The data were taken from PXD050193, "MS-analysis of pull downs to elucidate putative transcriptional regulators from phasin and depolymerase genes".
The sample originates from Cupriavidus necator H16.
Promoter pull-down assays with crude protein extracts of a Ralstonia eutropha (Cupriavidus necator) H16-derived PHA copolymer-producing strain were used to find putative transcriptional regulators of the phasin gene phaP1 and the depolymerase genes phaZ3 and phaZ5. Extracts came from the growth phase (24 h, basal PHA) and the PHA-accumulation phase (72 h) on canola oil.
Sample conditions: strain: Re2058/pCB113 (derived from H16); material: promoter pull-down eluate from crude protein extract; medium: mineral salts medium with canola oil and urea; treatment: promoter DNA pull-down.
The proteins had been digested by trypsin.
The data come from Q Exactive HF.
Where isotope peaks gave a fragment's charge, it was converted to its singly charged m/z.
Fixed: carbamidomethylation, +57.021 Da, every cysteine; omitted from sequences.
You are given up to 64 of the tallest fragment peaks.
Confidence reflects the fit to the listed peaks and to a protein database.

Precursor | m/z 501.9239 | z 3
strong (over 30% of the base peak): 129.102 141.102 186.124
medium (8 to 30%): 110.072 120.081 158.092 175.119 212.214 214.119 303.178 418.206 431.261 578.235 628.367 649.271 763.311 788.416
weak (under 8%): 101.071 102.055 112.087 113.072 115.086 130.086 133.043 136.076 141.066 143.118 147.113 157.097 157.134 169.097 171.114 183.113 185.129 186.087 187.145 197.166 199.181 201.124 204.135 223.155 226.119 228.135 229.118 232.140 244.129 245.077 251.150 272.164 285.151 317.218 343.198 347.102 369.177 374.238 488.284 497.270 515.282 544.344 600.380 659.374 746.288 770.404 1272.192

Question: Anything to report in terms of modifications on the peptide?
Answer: The answer is no.

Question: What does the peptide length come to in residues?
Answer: Residues: 14.

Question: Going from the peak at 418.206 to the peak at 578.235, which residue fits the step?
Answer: A difference of 160.029 is observed; it matches cysteine (C) with carbamidomethylation, residue mass 160.031.

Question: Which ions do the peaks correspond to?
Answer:
175.119	y1
232.140	y2
303.178	y3
418.206	y4
578.235	y5
649.271	y6
763.311	y7
244.129	b2
343.198	b3
515.282	b5
628.367	b6
158.092	y1-NH3
746.288	y7-NH3
226.119	b2-H2O
497.270	b5-H2O
347.102	internal ACD
112.087	imm R-NH3
133.043	imm C(cam)

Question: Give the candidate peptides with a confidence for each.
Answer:
* KDVTALINACDAGR (0.99)